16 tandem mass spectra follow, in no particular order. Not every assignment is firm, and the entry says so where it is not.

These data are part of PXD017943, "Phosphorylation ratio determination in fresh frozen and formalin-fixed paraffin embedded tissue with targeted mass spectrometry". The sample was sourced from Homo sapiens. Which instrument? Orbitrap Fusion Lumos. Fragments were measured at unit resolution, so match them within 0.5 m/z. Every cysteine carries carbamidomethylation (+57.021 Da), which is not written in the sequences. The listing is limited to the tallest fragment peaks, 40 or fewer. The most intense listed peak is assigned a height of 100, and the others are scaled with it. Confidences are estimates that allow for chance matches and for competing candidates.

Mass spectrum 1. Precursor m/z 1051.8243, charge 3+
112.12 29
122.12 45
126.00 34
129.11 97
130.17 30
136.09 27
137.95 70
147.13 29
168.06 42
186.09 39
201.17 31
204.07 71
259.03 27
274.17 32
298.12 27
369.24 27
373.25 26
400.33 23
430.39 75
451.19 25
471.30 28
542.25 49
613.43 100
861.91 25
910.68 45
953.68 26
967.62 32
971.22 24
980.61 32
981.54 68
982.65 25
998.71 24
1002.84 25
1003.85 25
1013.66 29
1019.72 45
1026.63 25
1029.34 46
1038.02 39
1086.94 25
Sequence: unknown
Neutral mass: 3152.451 Da

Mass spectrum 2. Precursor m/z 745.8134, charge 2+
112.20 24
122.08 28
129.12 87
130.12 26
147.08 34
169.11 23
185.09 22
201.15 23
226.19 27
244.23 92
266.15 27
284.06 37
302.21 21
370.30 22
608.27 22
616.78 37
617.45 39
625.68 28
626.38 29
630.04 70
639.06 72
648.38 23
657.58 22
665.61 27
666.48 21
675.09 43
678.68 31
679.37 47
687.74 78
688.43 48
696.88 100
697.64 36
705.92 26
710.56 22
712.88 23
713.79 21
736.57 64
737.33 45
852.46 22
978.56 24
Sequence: EATLGS[+79.9663]PKDTS[+79.9663]PK, probability 80%; alternatively EATLGS[+79.9663]PKDT[+79.9663]SPK, probability 10%; alternatively EATLGSPKDT[+79.9663]S[+79.9663]PK, probability 5%
Neutral mass: 1489.612 Da
Fragment matches for the leading candidate: 129.12 (y1-H2O); 147.08 (y1); 201.15 (b2); 226.19 (y2-H2O); 244.23 (y2); 284.06 (b3-H2O); 302.21 (b3); 639.06 (b6); 696.88 (p-H3PO4++); 736.57 (p-H2O++); 852.46 (y7); 978.56 (y9-H3PO4)

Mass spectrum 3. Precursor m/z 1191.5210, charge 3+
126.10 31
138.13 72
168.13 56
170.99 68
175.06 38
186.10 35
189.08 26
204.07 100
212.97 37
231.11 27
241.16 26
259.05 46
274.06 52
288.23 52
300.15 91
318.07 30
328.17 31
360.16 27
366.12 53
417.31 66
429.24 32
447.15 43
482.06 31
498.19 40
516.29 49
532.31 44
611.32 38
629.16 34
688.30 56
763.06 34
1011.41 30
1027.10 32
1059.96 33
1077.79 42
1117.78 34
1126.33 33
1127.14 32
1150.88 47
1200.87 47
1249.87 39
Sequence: not identified
Neutral mass: 3571.541 Da

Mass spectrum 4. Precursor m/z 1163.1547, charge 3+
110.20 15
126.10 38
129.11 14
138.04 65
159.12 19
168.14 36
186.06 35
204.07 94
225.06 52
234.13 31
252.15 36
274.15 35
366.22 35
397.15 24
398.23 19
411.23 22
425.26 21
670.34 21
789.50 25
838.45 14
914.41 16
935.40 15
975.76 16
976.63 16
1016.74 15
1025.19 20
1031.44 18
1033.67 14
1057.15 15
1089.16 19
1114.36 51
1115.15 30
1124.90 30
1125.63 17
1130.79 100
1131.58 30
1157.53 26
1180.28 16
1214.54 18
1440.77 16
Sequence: unassigned
Neutral mass: 3486.442 Da

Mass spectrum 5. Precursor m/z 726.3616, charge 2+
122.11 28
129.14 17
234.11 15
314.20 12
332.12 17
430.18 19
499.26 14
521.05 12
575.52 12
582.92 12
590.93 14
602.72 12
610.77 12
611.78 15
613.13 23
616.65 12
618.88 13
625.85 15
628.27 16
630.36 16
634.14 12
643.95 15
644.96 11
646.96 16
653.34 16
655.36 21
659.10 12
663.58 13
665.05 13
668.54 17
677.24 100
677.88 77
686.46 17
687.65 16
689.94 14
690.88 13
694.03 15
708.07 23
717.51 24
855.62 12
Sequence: no reliable match
Neutral mass: 1450.709 Da

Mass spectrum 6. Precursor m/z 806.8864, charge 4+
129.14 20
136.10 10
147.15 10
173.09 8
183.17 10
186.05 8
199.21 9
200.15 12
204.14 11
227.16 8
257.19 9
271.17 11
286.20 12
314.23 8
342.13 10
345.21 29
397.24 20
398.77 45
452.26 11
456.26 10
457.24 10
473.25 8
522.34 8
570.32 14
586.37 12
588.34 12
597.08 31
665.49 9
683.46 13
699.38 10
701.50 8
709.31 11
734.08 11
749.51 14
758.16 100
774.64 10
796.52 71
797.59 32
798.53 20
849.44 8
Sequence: none found
Neutral mass: 3223.516 Da

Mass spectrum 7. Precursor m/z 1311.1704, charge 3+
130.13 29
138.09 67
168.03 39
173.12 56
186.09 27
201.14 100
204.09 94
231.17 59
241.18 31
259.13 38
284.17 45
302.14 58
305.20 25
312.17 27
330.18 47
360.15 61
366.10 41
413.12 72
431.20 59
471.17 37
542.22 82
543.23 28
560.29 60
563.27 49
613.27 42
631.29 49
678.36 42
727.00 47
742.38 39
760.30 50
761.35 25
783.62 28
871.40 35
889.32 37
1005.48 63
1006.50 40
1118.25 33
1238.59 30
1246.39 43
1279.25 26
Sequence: unidentified
Neutral mass: 3930.489 Da

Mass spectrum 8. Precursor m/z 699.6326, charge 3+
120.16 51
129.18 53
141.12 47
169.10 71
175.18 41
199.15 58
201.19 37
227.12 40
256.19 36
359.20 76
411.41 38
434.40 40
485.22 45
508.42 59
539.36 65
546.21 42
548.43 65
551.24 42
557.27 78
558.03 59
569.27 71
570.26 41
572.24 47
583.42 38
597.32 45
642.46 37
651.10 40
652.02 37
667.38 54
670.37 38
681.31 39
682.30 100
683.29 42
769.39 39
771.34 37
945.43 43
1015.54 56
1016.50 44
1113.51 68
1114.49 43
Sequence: TSSES[+79.9663]IISVPASSTSGS[+79.9663]PSR, probability 40%; alternatively TSSESIIS[+79.9663]VPASSTSGS[+79.9663]PSR, probability 35%; alternatively TS[+79.9663]SESIISVPASSTSGS[+79.9663]PSR, probability 5%; alternatively TSS[+79.9663]ESIISVPASSTSGS[+79.9663]PSR, probability 5%
Neutral mass: 2095.876 Da
Fragment matches for the leading candidate: 175.18 (y1); 359.20 (y3); 557.27 (y11++); 572.24 (b5); 583.42 (y5); 667.38 (p-H3PO4+++); 670.37 (y6); 771.34 (y7); 945.43 (y9); 1113.51 (y11); 1114.49 (y11 isotope)

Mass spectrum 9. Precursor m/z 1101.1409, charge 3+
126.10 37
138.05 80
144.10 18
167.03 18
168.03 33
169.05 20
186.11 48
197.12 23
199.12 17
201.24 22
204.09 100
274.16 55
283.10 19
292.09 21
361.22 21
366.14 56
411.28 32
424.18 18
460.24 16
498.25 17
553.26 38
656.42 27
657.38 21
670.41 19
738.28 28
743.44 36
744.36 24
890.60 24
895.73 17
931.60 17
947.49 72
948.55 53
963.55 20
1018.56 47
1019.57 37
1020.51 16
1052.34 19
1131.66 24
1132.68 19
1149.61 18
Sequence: unidentified
Neutral mass: 3300.401 Da

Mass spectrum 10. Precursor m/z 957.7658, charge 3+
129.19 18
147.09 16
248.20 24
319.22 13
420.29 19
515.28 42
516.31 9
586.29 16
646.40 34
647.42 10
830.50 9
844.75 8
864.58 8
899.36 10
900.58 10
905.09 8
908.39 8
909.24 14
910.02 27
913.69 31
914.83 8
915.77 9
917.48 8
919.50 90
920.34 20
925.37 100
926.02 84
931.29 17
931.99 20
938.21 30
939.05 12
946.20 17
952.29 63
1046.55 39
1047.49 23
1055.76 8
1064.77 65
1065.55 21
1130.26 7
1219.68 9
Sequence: no reliable match
Neutral mass: 2870.276 Da

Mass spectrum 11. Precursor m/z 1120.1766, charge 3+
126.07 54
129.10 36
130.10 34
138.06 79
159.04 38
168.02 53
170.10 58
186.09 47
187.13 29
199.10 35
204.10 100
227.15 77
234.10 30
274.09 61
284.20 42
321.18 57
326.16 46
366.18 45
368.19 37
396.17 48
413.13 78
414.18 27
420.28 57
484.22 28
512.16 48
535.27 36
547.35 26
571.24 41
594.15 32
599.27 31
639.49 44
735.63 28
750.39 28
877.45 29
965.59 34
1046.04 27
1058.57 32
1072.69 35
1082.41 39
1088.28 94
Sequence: unidentified
Neutral mass: 3357.508 Da

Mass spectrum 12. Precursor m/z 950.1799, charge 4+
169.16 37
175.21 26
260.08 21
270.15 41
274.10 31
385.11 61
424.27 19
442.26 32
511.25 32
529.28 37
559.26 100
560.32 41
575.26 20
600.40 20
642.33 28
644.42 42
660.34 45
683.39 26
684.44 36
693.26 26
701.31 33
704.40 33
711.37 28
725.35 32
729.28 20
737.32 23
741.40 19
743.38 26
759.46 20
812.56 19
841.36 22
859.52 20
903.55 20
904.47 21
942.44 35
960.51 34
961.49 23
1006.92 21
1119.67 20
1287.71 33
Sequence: no reliable match
Neutral mass: 3796.690 Da

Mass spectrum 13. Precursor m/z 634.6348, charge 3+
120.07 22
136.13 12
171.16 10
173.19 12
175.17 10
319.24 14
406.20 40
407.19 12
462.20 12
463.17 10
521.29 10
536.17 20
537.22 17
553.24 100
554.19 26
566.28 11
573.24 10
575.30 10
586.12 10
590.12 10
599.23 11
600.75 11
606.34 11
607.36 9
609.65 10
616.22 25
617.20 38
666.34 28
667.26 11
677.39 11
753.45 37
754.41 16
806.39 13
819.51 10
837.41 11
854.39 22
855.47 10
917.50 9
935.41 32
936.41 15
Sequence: T[+79.9663]PTSPLEELTSLFSSGR, probability 65%; alternatively TPTS[+79.9663]PLEELTSLFSSGR, probability 30%
Neutral mass: 1900.883 Da
Fragment matches for the leading candidate: 120.07 (immonium F); 175.17 (y1); 319.24 (y3); 406.20 (y4); 407.19 (y4 isotope); 553.24 (y5); 554.19 (y5 isotope); 566.28 (b10-H2O++); 575.30 (b10++); 666.34 (y6); 667.26 (y6 isotope); 677.39 (b6); 753.45 (y7); 754.41 (y7 isotope); 806.39 (b7); 837.41 (b8-H3PO4 or y8-NH3); 854.39 (y8); 855.47 (y8 isotope); 935.41 (b8); 936.41 (b8 isotope)

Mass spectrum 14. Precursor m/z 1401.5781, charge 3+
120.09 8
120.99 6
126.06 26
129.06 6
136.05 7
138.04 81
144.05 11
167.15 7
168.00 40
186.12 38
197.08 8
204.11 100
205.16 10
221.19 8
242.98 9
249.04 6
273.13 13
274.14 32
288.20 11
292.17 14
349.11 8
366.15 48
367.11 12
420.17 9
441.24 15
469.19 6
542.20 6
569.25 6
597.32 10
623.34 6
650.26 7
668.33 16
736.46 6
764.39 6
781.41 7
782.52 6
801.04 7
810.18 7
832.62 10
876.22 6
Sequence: unassigned
Neutral mass: 4201.712 Da

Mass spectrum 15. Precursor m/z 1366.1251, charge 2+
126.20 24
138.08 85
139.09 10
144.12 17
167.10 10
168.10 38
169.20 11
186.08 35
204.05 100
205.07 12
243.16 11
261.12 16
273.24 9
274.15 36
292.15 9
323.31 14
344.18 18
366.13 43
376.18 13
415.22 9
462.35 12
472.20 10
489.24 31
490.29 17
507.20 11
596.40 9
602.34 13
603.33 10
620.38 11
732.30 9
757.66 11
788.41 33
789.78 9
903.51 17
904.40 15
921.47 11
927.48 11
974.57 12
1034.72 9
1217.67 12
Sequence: no reliable match
Neutral mass: 2730.236 Da

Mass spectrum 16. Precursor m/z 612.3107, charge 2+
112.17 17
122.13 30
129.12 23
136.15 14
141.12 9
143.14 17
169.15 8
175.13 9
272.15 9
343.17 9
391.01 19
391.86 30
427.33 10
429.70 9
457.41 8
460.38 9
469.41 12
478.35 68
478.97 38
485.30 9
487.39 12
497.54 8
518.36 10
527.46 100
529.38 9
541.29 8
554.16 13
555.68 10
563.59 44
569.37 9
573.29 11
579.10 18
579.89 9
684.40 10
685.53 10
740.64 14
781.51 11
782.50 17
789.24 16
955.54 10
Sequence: GLPGSGKS[+79.9663]TLAR, probability 60%; alternatively GLPGSGKST[+79.9663]LAR, probability 25%; alternatively GLPGS[+79.9663]GKSTLAR, probability 10%
Neutral mass: 1222.607 Da
Fragment matches for the leading candidate: 143.14 (a2); 175.13 (y1); 460.38 (y4); 469.41 (b6); 478.35 (y10-H3PO4++); 478.97 (y9++); 527.46 (y10++); 529.38 (y5-H3PO4); 563.59 (p-H3PO4++); 955.54 (y10-H3PO4)